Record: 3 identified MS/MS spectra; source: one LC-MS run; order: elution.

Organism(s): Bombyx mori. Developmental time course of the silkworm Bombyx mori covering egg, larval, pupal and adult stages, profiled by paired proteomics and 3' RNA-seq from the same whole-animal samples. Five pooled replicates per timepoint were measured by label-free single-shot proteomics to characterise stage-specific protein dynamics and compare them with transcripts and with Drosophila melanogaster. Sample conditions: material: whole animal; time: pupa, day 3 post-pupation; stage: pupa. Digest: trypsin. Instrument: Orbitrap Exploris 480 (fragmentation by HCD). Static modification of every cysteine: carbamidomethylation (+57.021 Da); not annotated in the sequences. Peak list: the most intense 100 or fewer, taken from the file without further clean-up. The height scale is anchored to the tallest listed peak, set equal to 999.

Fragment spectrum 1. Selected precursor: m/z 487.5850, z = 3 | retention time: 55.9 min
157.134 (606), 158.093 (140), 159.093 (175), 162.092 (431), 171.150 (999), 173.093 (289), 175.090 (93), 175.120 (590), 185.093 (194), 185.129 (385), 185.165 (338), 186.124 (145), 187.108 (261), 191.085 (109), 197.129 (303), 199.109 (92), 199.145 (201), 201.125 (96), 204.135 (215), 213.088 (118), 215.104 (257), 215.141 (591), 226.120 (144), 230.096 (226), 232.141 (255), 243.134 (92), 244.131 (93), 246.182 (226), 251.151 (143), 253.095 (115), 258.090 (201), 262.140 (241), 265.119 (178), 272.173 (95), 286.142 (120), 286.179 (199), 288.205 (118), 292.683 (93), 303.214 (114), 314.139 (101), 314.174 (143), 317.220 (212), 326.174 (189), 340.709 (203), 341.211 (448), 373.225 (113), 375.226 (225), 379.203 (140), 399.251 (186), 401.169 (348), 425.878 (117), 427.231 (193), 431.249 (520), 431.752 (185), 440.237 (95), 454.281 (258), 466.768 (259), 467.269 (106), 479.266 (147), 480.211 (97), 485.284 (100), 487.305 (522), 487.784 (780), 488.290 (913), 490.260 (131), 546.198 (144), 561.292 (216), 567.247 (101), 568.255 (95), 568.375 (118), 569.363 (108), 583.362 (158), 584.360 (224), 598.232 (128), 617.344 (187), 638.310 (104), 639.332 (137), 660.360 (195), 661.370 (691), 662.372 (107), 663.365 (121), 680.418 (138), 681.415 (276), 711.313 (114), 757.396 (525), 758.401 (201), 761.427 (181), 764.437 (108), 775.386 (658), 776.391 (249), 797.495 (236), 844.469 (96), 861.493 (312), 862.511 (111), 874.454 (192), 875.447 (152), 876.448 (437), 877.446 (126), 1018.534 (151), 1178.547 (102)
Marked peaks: 204.135 is y2 | 317.220 is y3 | 454.281 is y4 | 617.344 is y5 | 844.469 is y7 | 1018.534 is y9 | 638.310 is y11^2 | 425.878 is y11^3 | 185.129 is b2 | 186.124 is y2-H2O | 187.108 is y2-NH3 | 157.134 is a2
Sequence: IAPCSSNLYHLGK as its M+1 isotope (0.90)

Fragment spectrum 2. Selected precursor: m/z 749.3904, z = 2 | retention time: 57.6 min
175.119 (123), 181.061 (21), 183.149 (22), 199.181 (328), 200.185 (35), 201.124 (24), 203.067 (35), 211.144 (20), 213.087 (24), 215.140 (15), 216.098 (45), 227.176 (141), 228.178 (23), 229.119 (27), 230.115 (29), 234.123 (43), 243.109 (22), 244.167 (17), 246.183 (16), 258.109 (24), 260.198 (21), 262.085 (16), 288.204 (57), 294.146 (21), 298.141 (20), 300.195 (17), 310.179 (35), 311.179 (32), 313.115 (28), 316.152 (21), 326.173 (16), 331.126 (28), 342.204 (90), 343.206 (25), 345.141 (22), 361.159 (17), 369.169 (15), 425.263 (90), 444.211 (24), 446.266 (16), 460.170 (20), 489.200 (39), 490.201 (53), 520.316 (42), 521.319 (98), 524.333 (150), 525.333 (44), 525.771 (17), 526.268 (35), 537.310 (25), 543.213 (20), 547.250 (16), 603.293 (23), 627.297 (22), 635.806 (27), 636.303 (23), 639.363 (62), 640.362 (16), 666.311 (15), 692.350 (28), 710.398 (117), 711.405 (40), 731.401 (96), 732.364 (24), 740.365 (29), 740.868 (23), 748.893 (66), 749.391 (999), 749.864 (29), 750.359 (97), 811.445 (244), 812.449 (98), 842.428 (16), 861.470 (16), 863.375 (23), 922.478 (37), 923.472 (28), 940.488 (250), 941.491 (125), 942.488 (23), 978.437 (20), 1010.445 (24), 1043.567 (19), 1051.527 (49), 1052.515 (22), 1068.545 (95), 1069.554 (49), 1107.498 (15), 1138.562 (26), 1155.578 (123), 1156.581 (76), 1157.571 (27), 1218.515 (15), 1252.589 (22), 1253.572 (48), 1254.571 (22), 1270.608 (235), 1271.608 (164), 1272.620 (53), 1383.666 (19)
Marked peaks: 175.119 is y1 | 288.204 is y2 | 425.263 is y3 | 524.333 is y4 | 639.363 is y5 | 710.398 is y6 | 811.445 is y7 | 940.488 is y8 | 1068.545 is y9 | 1155.578 is y10 | 1270.608 is y11 | 635.806 is y11^2 | 692.350 is y12^2 | 227.176 is b2 | 342.204 is b3 | 922.478 is y8-H2O | 1051.527 is y9-NH3 | 525.771 is y9-H2O^2 | 526.268 is y9-NH3^2 | 1138.562 is y10-NH3 | 1252.589 is y11-H2O | 1253.572 is y11-NH3 | 627.297 is y11-NH3^2 | 199.181 is a2 | 748.893 is parent^2 | 201.124 is int LD-CO | 203.067 is int DS | 216.098 is int SQ | 229.119 is int LD | 230.115 is int QE-CO | 258.109 is int QE | 298.141 is int LDS-H2O | 313.115 is int DSQ-H2O | 316.152 is int LDS | 331.126 is int DSQ | 345.141 is int SQE | 444.211 is int LDSQ | 460.170 is int DSQE | 200.185 is a2 isotope | 228.178 is b2 isotope | 343.206 is b3 isotope | 525.333 is y4 isotope | 636.303 is y11^2 isotope | 640.362 is y5 isotope | 711.405 is y6 isotope | 749.391 is parent^2 isotope | 812.449 is y7 isotope | 941.491 is y8 isotope | 942.488 is y8 2nd isotope | 1069.554 is y9 isotope | 1156.581 is y10 isotope | 1254.571 is y11-NH3 isotope | 1271.608 is y11 isotope | 1272.620 is y11 2nd isotope
Sequence: LLDSQETADVHLR as its M+1 isotope (0.99)

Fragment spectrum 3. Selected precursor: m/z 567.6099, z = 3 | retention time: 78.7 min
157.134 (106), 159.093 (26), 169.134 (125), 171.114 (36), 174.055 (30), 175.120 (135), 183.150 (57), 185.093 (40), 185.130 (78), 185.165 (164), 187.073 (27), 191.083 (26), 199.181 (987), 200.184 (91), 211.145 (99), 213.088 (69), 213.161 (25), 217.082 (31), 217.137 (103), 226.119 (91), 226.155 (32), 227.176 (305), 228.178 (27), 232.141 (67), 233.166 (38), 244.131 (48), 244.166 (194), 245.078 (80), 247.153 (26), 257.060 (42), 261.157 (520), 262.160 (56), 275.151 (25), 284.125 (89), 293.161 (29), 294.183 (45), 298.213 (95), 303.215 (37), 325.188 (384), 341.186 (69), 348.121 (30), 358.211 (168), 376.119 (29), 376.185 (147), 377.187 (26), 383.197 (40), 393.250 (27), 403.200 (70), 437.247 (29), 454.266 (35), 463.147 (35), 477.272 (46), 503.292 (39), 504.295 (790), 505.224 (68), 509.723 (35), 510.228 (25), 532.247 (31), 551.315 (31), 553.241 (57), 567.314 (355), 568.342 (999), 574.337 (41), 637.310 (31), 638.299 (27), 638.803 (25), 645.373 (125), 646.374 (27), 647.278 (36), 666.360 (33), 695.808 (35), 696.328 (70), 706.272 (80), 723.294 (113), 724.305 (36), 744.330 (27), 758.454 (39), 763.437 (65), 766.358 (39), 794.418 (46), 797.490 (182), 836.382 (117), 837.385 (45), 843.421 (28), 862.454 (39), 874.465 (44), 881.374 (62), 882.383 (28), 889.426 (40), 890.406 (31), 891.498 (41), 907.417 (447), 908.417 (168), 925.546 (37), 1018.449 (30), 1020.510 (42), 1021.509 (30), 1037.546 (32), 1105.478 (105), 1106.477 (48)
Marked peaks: 175.120 is y1 | 637.310 is y4 | 766.358 is y5 | 881.374 is y6 | 1018.449 is y7 | 509.723 is y7^2 | 1105.478 is y8 | 553.241 is y8^2 | 638.299 is y10^2 | 695.808 is y11^2 | 744.330 is y12^2 | 213.161 is b2 | 532.247 is b10^2 | 185.165 is a2 | 159.093 is W immonium | 510.228 is y7^2 isotope | 638.803 is y10^2 isotope | 882.383 is y6 isotope | 1106.477 is y8 isotope
Sequence: LVPDAVSHDEFWER as its M+1 isotope (0.90)